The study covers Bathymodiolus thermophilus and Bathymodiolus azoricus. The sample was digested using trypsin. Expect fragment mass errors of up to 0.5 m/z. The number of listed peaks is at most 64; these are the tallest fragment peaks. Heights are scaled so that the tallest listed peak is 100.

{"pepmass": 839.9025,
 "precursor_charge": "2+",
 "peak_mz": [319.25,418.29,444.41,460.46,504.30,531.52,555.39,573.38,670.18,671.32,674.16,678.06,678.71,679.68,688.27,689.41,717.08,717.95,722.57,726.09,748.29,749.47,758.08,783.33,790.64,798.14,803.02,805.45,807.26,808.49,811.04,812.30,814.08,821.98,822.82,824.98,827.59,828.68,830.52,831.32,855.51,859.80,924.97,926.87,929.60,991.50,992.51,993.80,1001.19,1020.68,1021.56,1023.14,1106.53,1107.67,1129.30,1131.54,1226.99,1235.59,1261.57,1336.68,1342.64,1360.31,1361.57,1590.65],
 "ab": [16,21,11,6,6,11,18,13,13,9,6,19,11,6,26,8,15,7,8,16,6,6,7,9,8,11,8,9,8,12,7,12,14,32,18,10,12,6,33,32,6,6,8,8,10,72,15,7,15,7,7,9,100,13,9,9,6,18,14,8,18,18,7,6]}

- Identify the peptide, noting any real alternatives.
  1. VENTEDPSEFLVSGR (confidence 0.99)

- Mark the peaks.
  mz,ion
319.25,y3
418.29,y4
444.41,b4
531.52,y5
555.39,b5-H2O
573.38,b5
670.18,b6-H2O
688.27,b6
689.41,b6 isotope
726.09,y13++
807.26,y7
830.52,precursor-H2O++
855.51,b8-NH3
991.50,y9
992.51,y9 isotope
1001.19,b9
1106.53,y10
1107.67,y10 isotope
1131.54,b10-NH3
1235.59,y11
1261.57,b11
1336.68,y12
1342.64,b12-H2O

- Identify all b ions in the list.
  b4, b5, b6, b9 and b11.